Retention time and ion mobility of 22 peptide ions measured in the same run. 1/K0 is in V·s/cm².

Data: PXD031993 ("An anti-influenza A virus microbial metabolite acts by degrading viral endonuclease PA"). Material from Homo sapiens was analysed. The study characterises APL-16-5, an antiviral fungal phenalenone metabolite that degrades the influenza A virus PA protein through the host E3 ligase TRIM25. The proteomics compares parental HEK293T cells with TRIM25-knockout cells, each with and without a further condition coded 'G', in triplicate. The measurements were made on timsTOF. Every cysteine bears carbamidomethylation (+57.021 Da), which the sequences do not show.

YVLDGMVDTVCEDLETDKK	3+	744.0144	66.9	0.937
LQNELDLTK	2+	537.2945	29.0	0.887
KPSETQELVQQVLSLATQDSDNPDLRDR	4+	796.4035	80.0	0.993
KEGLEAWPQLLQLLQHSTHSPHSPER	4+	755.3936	68.3	0.964
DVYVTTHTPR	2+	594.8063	14.4	0.936
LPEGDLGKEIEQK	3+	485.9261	27.9	0.821
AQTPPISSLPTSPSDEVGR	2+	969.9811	43.2	1.148
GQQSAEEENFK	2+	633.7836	9.6	0.934
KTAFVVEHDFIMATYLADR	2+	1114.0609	64.6	1.264
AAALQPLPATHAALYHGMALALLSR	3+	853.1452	70.3	1.029
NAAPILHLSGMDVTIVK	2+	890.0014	62.6	1.162
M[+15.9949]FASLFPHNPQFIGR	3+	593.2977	58.0	0.788
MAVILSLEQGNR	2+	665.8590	53.3	0.967
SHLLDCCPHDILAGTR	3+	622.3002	35.8	0.911
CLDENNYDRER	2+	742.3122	9.2	1.024
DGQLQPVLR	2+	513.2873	30.1	0.848
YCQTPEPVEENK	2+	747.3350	13.6	0.997
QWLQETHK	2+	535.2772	13.3	0.882
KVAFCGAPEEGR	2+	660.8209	14.6	0.942
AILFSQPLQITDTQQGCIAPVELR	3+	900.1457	79.4	1.012
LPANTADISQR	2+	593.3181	17.9	0.932
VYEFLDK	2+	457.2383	35.8	0.812